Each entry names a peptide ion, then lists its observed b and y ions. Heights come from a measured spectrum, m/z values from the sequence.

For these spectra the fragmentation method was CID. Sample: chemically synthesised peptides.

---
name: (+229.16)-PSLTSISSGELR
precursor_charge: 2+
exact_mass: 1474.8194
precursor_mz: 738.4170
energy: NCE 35
mass_to_charge: [288.2030, 414.2550, 417.2456, 474.2671, 475.2511, 527.3391, 531.7931, 561.2991, 575.3091, 628.3867, 648.3311, 715.4188, 761.4152, 828.5028, 848.4472, 915.5349, 949.4949, 1002.5669, 1059.5884, 1062.5790, 1149.6110, 1188.6310, 1301.7150]
h: [530, 180, 10, 80, 20, 190, 20, 80, 10, 220, 210, 340, 110, 270, 250, 250, 440, 100, 100, 150, 120, 1000, 190]
assignment: ["y2", "b2", "y3", "y4", "y9²⁺", "b3", "y10²⁺", "y5", "y11²⁺", "b4", "y6", "b5", "y7", "b6", "y8", "b7", "y9", "b8", "b9", "y10", "y11", "b10", "b11"]

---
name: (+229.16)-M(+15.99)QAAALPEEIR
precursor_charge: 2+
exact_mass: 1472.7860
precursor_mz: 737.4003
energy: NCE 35
mass_to_charge: [288.2030, 377.2056, 417.2456, 505.2642, 546.2882, 576.3013, 643.3409, 647.3384, 718.3755, 756.4250, 827.4622, 831.4596, 898.4993, 928.5123, 969.5364, 1057.5549, 1097.5950, 1186.5975, 1299.6816]
h: [950, 150, 350, 110, 20, 150, 670, 150, 310, 230, 280, 1000, 370, 10, 290, 210, 390, 660, 140]
assignment: ["y2", "b1", "y3", "b2", "y4", "b3", "y5", "b4", "b5", "y6", "y7", "b6", "y8", "b7", "y9", "b8", "y10", "b9", "b10"]

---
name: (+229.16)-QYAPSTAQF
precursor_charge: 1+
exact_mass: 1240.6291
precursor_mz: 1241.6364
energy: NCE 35
mass_to_charge: [358.2288, 521.2921, 592.3292, 650.3144, 689.3820, 721.3515, 776.4140, 877.4617, 884.4149, 948.4988, 1076.5574]
h: [70, 430, 1000, 250, 50, 80, 160, 340, 50, 510, 850]
assignment: ["b1", "b2", "b3", "y6", "b4", "y7", "b5", "b6", "y8", "b7", "b8"]

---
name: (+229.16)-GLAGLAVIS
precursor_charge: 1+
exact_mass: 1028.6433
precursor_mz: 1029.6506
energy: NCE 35
mass_to_charge: [400.2757, 471.3128, 528.3343, 641.4184, 712.4555, 811.5239, 924.6080]
h: [50, 80, 130, 270, 580, 1000, 840]
assignment: ["b2", "b3", "b4", "b5", "b6", "b7", "b8"]

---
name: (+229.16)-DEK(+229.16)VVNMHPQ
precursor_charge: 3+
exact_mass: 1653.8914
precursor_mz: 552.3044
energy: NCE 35
mass_to_charge: [244.1292, 345.1971, 416.2525, 465.7867, 474.2397, 515.3209, 572.3423, 591.3367, 637.8625, 655.8580, 706.3920, 754.9184, 1274.7179]
h: [280, 40, 10, 20, 10, 40, 210, 10, 490, 30, 1000, 20, 20]
assignment: ["y2", "b1", "b3²⁺", "b4²⁺", "b2", "b5²⁺", "b6²⁺", "y8²⁺", "b7²⁺", "y9²⁺", "b8²⁺", "b9²⁺", "b7"]

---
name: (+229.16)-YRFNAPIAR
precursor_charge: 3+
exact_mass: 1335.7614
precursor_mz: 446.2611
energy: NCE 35
mass_to_charge: [175.1190, 228.6501, 246.1561, 275.1710, 359.2401, 393.2336, 394.7243, 405.7266, 441.2452, 456.2929, 472.7749, 489.7716, 527.3300, 546.3136, 581.8322, 641.3729, 788.4413, 881.4831, 1091.6199]
h: [230, 150, 80, 140, 190, 80, 40, 190, 90, 610, 20, 190, 160, 1000, 650, 70, 50, 20, 20]
assignment: ["y1", "y4²⁺", "y2", "b2²⁺", "y3", "b1", "y7²⁺", "b4²⁺", "b5²⁺", "y4", "y8²⁺", "b6²⁺", "y5", "b7²⁺", "b8²⁺", "y6", "y7", "b5", "b7"]

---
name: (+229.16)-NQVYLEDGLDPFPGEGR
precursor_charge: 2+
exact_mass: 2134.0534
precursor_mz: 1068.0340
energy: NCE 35
mass_to_charge: [472.2717, 515.2573, 571.3401, 734.4034, 759.3784, 847.4875, 874.4053, 976.5301, 1044.5109, 1091.5570, 1148.5785, 1159.5378, 1261.6626, 1288.5804, 1376.6896, 1401.6644, 1564.7278, 1620.8107, 1663.7963, 1903.9275]
h: [30, 40, 50, 50, 1000, 40, 10, 60, 170, 230, 10, 20, 30, 10, 700, 20, 30, 30, 10, 10]
assignment: ["b2", "y5", "b3", "b4", "y7", "b5", "y8", "b6", "y10", "b7", "b8", "y11", "b9", "y12", "b10", "y13", "y14", "b12", "y15", "b15"]

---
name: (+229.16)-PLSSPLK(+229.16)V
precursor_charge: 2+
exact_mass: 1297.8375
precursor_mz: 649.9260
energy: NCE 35
mass_to_charge: [343.2441, 440.3070, 475.3441, 527.3391, 588.4282, 591.3865, 614.3711, 685.4810, 772.5130, 824.5079, 859.5450, 972.6291]
h: [10, 200, 110, 260, 50, 1000, 280, 440, 260, 70, 320, 80]
assignment: ["y4²⁺", "b2", "y2", "b3", "y3", "b7²⁺", "b4", "y4", "y5", "b6", "y6", "y7"]

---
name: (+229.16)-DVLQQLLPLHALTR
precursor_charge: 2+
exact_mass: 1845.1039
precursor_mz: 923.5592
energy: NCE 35
mass_to_charge: [345.1971, 389.2507, 444.2656, 460.2878, 557.3496, 581.3588, 597.3467, 645.3881, 685.4082, 693.9189, 701.9301, 710.4308, 729.4375, 751.4643, 785.9796, 807.4835, 813.4668, 836.5034, 926.5508, 1033.6517, 1039.6349, 1136.6876, 1161.7102, 1249.7717, 1289.7688, 1386.8307, 1402.8529, 1457.8678, 1501.9213, 1671.9995]
h: [229, 43, 214, 71, 214, 14, 86, 57, 414, 100, 100, 71, 157, 43, 157, 1000, 471, 86, 271, 314, 628, 29, 300, 86, 243, 57, 171, 29, 100, 57]
assignment: ["b1", "y3", "b2", "y4", "b3", "y10²⁺", "y5", "y11²⁺", "b4", "b10²⁺", "y12²⁺", "y6", "b11²⁺", "y13²⁺", "b12²⁺", "y7", "b5", "b13²⁺", "b6", "y9", "b7", "b8", "y10", "b9", "y11", "b10", "y12", "b11", "y13", "b13"]

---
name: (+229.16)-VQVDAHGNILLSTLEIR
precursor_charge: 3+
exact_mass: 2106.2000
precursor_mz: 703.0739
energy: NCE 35
mass_to_charge: [209.1264, 288.2030, 329.2386, 417.2456, 440.2479, 457.2972, 468.7587, 525.7802, 530.3297, 556.3656, 582.3221, 631.3774, 638.8642, 671.3926, 683.3961, 695.4062, 718.4094, 738.9222, 742.4297, 776.4281, 789.4460, 831.4935, 845.9881, 879.4886, 889.9916, 910.5094, 936.5101, 944.5775, 967.0515, 1057.6616, 1163.6371, 1171.7045, 1228.7260]
h: [20, 190, 30, 60, 160, 30, 230, 570, 60, 30, 760, 160, 800, 1000, 150, 160, 810, 50, 230, 10, 20, 530, 30, 70, 20, 330, 10, 600, 80, 140, 10, 70, 210]
assignment: ["y3²⁺", "y2", "b1", "y3", "b6²⁺", "b2", "b7²⁺", "b8²⁺", "y4", "b3", "b9²⁺", "y5", "b10²⁺", "b4", "y12²⁺", "b11²⁺", "y6", "b12²⁺", "b5", "y14²⁺", "b13²⁺", "y7", "b14²⁺", "b6", "y16²⁺", "b15²⁺", "b7", "y8", "b16²⁺", "y9", "b9", "y10", "y11"]

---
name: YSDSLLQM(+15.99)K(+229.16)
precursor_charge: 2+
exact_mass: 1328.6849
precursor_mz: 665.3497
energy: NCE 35
mass_to_charge: [251.1026, 366.1296, 376.2757, 382.7305, 439.2726, 453.1616, 482.7886, 523.3112, 540.3021, 566.2457, 583.8181, 679.3297, 764.4538, 807.3883, 877.5378, 954.4237, 964.5699, 1079.5968]
h: [40, 60, 620, 40, 60, 90, 90, 800, 150, 290, 100, 220, 1000, 270, 180, 190, 90, 20]
assignment: ["b2", "b3", "y1", "y4²⁺", "y5²⁺", "b4", "y6²⁺", "y2", "y7²⁺", "b5", "y8²⁺", "b6", "y4", "b7", "y5", "b8", "y6", "y7"]

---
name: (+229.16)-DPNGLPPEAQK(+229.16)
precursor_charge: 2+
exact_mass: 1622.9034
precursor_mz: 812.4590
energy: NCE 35
mass_to_charge: [345.1971, 376.2757, 449.7634, 504.3343, 556.2928, 575.3714, 613.3143, 640.3640, 704.4140, 726.3984, 801.4668, 823.4511, 898.5195, 1011.6036, 1049.5465, 1068.6251, 1120.5836, 1248.6422, 1279.7208]
h: [200, 50, 50, 30, 30, 120, 160, 20, 30, 640, 50, 10, 1000, 30, 60, 40, 20, 30, 220]
assignment: ["b1", "y1", "y6²⁺", "y2", "b3", "y3", "b4", "y10²⁺", "y4", "b5", "y5", "b6", "y6", "y7", "b8", "y8", "b9", "b10", "y10"]

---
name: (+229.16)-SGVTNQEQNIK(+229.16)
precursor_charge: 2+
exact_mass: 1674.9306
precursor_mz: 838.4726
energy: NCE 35
mass_to_charge: [317.2022, 374.2237, 376.2757, 473.2921, 489.3598, 574.3398, 602.3302, 603.4027, 651.8644, 688.3827, 731.4613, 816.4413, 860.5039, 945.4839, 988.5625, 1073.5425, 1102.6053, 1187.5854, 1203.6531, 1300.6694, 1302.7214, 1359.7429]
h: [190, 320, 1000, 610, 370, 310, 30, 460, 10, 440, 680, 850, 400, 790, 310, 400, 460, 680, 780, 710, 140, 270]
assignment: ["b1", "b2", "y1", "b3", "y2", "b4", "y8²⁺", "y3", "y9²⁺", "b5", "y4", "b6", "y5", "b7", "y6", "b8", "y7", "b9", "y8", "b10", "y9", "y10"]

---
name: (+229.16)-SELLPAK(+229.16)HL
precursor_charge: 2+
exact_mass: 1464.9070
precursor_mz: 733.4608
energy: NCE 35
mass_to_charge: [269.1608, 317.2022, 397.7579, 446.2448, 559.3289, 575.3633, 599.3840, 626.4187, 667.9135, 672.4130, 697.4558, 769.4657, 794.5086, 840.5028, 907.5927, 1020.6767, 1149.7194, 1197.7607]
h: [30, 50, 10, 290, 500, 10, 320, 90, 420, 770, 40, 20, 1000, 50, 210, 150, 50, 50]
assignment: ["y2", "b1", "y5²⁺", "b2", "b3", "y8²⁺", "b7²⁺", "y3", "b8²⁺", "b4", "y4", "b5", "y5", "b6", "y6", "y7", "y8", "b7"]